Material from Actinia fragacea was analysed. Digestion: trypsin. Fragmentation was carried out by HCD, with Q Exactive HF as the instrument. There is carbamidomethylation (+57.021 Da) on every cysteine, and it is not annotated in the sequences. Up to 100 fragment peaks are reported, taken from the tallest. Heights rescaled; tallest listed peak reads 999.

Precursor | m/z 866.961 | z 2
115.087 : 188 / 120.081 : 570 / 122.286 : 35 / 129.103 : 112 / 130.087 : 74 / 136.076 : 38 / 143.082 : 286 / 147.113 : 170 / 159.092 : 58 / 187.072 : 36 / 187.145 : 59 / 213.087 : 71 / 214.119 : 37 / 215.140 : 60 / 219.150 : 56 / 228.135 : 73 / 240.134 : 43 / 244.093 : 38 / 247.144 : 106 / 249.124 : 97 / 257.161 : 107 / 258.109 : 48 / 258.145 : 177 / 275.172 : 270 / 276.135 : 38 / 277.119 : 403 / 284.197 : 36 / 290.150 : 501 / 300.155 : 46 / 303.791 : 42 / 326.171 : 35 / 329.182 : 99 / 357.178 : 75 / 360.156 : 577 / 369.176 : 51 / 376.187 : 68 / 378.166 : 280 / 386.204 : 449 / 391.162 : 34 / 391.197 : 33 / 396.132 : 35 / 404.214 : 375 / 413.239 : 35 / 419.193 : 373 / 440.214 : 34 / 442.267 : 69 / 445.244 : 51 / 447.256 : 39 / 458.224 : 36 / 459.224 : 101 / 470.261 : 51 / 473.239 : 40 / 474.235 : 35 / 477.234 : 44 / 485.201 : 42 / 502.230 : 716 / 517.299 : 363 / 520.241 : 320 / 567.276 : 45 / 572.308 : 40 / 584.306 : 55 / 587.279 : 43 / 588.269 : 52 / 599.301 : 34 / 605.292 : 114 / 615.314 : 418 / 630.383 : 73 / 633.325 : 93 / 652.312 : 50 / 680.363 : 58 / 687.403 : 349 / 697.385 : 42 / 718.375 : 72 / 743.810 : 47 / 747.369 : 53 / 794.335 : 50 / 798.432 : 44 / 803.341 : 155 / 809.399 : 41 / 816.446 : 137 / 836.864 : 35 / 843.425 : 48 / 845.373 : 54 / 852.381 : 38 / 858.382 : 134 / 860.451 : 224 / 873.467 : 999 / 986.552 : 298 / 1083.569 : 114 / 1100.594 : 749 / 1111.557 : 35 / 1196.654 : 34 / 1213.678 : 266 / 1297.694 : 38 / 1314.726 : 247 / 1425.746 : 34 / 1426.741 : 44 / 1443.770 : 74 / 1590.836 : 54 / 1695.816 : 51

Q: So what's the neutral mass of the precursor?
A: 1731.907 Da; that is (m/z − 1.00728) times 2.

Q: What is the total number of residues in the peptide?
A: 15 residues long.

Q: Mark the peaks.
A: 115.087 (a1), 120.081 (imm F), 129.103 (y1-H2O), 130.087 (y1-NH3), 143.082 (b1), 147.113 (y1), 187.072 (internal-GE), 187.145 (internal-TI-CO), 215.140 (internal-TI), 228.135 (internal-IN), 244.093 (internal-GEG), 249.124 (internal-FE-CO), 257.161 (y2-H2O), 258.109 (internal-EQ), 258.145 (y2-NH3), 275.172 (y2), 277.119 (internal-FE), 284.197 (internal-GLI), 290.150 (b2), 300.155 (internal-LGE), 329.182 (internal-TIN), 357.178 (internal-LGEG), 360.156 (internal-FET-H2O), 378.166 (internal-FET), 386.204 (y3-H2O), 391.197 (a3), 404.214 (y3), 413.239 (internal-EGLI), 419.193 (b3), 442.267 (internal-TINL), 458.224 (internal-ETIN), 502.230 (b4-H2O), 517.299 (y4), 520.241 (b4), 615.314 (b5-H2O), 630.383 (y5), 633.325 (b5), 687.403 (y6), 747.369 (b6), 798.432 (y7-H2O), 816.446 (y7), 843.425 (b7-NH3), 860.451 (b7), 873.467 (y8), 986.552 (y9), 1083.569 (y10-NH3), 1100.594 (y10), 1196.654 (y11-NH3), 1213.678 (y11), 1297.694 (y12-NH3), 1314.726 (y12), 1425.746 (y13-H2O), 1426.741 (y13-NH3), 1443.770 (y13), 1590.836 (y14)

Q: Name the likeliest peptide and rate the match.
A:
1) (carb)-VFETINLGEGLIEQK - probable

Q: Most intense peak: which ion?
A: The annotation at m/z 873.467 is y8, which stands for the last 8 residues (GEGLIEQK), charge 1+.

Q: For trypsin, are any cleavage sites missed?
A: None.